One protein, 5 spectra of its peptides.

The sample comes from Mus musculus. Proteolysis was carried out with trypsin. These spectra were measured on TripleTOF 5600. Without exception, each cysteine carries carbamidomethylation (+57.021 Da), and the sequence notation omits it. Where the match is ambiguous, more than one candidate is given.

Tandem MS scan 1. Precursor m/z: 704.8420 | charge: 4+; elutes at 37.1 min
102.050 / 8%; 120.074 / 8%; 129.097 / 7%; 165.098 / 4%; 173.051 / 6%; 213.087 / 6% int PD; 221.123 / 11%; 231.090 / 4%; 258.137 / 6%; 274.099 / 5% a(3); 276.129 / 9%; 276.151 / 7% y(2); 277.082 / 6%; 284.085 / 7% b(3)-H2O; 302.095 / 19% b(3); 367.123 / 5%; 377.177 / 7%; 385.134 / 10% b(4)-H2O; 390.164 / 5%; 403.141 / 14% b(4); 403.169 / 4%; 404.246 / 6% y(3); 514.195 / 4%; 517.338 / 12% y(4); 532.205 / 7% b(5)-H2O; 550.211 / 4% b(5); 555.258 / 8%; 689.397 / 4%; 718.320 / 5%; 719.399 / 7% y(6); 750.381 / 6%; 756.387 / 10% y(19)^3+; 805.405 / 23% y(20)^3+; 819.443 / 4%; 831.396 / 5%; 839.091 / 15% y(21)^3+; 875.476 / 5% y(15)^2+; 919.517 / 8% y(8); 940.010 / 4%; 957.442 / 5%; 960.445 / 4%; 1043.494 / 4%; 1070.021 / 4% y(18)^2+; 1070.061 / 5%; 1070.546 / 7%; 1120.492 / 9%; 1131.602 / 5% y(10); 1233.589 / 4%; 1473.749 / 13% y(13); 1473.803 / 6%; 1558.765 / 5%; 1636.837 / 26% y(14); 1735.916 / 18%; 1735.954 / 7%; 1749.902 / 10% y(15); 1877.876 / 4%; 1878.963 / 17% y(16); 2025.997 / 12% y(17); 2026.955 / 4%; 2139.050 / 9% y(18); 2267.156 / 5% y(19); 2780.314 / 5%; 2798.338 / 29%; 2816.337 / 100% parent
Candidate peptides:
1. DGETFQLM[Oxidation]ELYGREPDLSSDIKEK (very strong, 99%)

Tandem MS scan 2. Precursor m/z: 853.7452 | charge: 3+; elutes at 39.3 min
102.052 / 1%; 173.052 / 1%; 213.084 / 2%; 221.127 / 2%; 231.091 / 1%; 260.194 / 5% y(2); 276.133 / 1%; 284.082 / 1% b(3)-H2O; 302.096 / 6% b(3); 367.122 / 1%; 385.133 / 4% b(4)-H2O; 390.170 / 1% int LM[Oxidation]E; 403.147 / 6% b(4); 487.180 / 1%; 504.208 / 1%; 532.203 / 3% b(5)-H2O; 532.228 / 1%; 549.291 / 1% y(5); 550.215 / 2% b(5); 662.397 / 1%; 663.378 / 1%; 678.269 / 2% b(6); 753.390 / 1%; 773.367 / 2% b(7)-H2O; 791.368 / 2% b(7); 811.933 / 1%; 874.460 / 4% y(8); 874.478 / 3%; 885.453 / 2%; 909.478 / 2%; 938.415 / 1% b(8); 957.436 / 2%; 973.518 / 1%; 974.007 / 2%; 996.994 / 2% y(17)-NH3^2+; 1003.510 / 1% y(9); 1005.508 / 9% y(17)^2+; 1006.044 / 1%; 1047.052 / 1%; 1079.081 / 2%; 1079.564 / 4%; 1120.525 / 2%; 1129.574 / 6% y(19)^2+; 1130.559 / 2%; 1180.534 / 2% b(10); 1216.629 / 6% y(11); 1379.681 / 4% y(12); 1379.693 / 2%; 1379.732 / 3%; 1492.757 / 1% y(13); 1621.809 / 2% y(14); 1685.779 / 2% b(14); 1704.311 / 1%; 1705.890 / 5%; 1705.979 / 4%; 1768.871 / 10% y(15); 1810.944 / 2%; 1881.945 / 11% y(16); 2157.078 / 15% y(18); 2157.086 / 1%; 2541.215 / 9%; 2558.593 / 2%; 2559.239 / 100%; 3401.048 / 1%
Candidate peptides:
1. DGETFQLM[Oxidation]ELYGREPDLSSDIK (very strong, 99%)

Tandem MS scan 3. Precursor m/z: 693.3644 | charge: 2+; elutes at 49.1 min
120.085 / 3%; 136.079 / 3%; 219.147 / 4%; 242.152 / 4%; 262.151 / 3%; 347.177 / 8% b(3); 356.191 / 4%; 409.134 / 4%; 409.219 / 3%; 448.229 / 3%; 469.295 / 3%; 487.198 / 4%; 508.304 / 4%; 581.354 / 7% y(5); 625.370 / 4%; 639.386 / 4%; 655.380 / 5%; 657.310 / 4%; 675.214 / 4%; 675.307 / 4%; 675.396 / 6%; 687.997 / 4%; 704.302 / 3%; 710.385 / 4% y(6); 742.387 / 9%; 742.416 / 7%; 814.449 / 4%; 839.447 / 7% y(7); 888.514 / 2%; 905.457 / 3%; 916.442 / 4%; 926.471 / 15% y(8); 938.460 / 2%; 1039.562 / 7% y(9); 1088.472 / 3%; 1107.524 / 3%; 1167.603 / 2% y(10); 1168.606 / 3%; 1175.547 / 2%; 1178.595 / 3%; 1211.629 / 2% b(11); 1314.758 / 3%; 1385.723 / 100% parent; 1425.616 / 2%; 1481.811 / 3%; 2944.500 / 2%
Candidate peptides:
1. FAQLSEEHGIVR (very strong, 99%)

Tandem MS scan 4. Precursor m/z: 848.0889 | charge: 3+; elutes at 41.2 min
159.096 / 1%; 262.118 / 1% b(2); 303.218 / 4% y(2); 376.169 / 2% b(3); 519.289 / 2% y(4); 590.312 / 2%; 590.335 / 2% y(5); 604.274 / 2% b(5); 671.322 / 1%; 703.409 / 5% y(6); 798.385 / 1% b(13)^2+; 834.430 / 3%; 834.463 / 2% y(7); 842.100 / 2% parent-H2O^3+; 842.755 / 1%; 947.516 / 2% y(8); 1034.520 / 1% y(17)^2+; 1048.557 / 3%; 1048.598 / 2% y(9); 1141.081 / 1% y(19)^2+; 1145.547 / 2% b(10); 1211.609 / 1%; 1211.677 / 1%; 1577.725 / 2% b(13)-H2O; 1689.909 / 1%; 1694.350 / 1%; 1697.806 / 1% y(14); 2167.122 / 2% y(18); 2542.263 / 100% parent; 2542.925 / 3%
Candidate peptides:
1. NFNVEKINGEWYTIMLATDKR (very strong, 99%)

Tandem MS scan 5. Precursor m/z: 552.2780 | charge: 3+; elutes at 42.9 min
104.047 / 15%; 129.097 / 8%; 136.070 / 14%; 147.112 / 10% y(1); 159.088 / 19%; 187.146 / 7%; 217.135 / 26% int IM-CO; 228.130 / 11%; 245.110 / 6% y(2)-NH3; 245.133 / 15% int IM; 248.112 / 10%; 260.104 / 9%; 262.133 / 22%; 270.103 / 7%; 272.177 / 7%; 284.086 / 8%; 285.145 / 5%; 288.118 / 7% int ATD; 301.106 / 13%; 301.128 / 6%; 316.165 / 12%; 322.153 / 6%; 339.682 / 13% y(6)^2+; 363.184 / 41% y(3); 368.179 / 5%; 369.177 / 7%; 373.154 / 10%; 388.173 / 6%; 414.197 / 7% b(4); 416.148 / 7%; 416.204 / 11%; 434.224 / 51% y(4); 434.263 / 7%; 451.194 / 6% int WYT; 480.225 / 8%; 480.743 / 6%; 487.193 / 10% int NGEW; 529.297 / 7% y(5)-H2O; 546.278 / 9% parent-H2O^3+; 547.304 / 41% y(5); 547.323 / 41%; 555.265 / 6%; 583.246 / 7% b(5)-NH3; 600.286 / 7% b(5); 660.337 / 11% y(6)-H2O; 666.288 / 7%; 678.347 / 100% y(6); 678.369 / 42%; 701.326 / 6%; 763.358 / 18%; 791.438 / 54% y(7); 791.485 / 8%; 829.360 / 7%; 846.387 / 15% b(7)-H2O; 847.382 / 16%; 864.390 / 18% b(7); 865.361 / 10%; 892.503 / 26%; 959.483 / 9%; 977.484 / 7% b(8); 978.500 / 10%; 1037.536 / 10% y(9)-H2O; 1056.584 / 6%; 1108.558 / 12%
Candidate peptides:
1. INGEWYTIMLATDK (very strong, 99%)

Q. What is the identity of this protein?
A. Major urinary protein 20 (Mup20, Q5FW60).

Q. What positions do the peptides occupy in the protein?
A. NFNVEKINGEWYTIMLATDKR (28-48), INGEWYTIMLATDK (34-47), DGETFQLMELYGREPDLSSDIK (129-150), DGETFQLMELYGREPDLSSDIKEK (129-152), FAQLSEEHGIVR (153-164).

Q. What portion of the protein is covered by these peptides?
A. 57 out of 181 residues (31%).